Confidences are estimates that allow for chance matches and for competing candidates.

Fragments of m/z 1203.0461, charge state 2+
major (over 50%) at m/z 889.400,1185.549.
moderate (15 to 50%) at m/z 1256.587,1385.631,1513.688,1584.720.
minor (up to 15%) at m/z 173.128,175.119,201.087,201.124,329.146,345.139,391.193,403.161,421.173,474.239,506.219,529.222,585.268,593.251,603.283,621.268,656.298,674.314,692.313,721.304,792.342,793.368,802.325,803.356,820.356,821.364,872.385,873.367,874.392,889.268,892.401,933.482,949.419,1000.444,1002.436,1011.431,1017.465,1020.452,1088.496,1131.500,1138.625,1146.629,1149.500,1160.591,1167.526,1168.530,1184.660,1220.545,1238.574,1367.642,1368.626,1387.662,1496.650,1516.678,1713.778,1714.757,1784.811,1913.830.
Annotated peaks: 175.119 [y1 +R], 391.193 [y3 +TD], 506.219 [y4 +D], 593.251 [y5 +S], 721.304 [y6 +Q], 792.342 [y7 +A], 889.400 [y8 +P], 1017.465 [y9 +Q], 1088.496 [y10 +A], 1185.549 [y11 +P], 1256.587 [y12 +A], 1385.631 [y13 +E], 1513.688 [y14 +Q], 1584.720 [y15 +A], 1713.778 [y16 +E], 1784.811 [y17 +A], 1913.830 [y18 +E], 201.124 [b2 +SL], 692.313 [b7], 821.364 [b8 +E], 892.401 [b9 +A], 1020.452 [b10 +Q], 1149.500 [b11 +E], 1220.545 [b12 +A], 1516.678 [b15 +PAQ], 872.385 [y8-NH3], 1000.444 [y9-NH3], 1167.526 [y11-H2O], 1168.530 [y11-NH3], 1238.574 [y12-H2O], 1367.642 [y13-H2O], 1368.626 [y13-NH3], 1496.650 [y14-NH3], 474.239 [b5-H2O], 603.283 [b6-H2O], 674.314 [b7-H2O], 803.356 [b8-H2O], 874.392 [b9-H2O], 1002.436 [b10-H2O], 1131.500 [b11-H2O], 173.128 [a2], 793.368 [a8], 201.087 [internal-EA], 329.146 [internal-EAQ], 345.139 [internal-GSEA], 421.173 [internal-FGSE]
Best candidate: SLFGSEAEAQEAPAQPAQSDTDR
Reliability: high, 99%
Modifications: none
Precursor mass error: -0.1 ppm
Bond coverage: 18 of 22
Protein's organism: Paracoccus denitrificans
Neutral mass: 2404.078 Da
Stretches of unproven order: S1-L2, F3-S5, T21-D22

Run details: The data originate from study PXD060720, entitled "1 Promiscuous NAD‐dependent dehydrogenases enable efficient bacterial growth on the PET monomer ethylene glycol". In terms of species, the sample is from Paracoccus denitrificans SD1. The sample: material: cells. Enzyme used for proteolysis: trypsin. Fragmentation by HCD; spectra measured on Orbitrap Exploris 480.